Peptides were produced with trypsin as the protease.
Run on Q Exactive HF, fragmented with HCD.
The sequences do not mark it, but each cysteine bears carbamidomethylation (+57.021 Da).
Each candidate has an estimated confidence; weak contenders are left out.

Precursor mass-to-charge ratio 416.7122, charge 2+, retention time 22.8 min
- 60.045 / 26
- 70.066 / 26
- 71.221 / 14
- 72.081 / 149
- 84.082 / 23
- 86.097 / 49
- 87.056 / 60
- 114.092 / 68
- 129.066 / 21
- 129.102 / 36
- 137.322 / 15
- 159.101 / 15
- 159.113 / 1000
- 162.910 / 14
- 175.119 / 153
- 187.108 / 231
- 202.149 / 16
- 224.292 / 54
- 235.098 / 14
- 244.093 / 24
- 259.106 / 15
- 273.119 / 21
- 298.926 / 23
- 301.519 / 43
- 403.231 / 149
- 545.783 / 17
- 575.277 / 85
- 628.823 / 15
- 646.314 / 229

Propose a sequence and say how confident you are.
SVAGDLDR, 95%

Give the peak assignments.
[(175.12, "y(1)"), (403.23, "y(3)"), (575.28, "y(5)"), (646.31, "y(6)"), (187.11, "b(2)"), (273.12, "y(2)-NH3"), (60.05, "a(1)"), (159.11, "a(2)"), (129.07, "int. AG"), (244.09, "int. AGD"), (72.08, "immonium V"), (86.10, "immonium L/I")]

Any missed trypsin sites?
Zero missed sites.

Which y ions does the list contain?
y1, y3, y5 and y6.

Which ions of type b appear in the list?
b2.

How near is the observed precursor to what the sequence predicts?
Theoretical m/z = 416.7116, thus error = +1.4 ppm.